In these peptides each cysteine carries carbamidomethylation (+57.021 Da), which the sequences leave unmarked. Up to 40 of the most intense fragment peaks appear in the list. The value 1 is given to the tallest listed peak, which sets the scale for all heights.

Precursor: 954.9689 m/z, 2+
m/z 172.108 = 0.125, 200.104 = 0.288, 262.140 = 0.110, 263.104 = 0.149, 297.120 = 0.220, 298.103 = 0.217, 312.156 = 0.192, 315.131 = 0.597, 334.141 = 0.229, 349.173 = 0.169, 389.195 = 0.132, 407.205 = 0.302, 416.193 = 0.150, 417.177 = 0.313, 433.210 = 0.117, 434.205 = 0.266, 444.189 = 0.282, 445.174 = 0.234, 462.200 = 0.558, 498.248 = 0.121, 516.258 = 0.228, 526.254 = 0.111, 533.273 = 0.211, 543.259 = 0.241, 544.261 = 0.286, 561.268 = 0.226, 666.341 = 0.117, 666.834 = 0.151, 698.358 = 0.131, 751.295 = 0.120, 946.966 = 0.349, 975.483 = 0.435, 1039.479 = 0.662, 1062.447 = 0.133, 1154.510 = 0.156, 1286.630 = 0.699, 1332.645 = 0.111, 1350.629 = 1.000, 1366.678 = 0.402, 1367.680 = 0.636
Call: [Acetyl]-LNHHPFQVSIDVMSDK (0.25); anything else (0.75)
Peak assignments: 262.14 y2, 349.17 y3, 389.20 b3-H2O, 407.21 b3, 462.20 y4-H2O, 526.25 b4-H2O, 543.26 b9-NH3++, 544.26 b4, 975.48 y9-H2O

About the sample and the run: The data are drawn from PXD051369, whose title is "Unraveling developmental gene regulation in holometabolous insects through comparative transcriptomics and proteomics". Sample: Bombyx mori. The protein sample was treated with trypsin for digestion. Instrument: Orbitrap Exploris 480; fragmentation: HCD.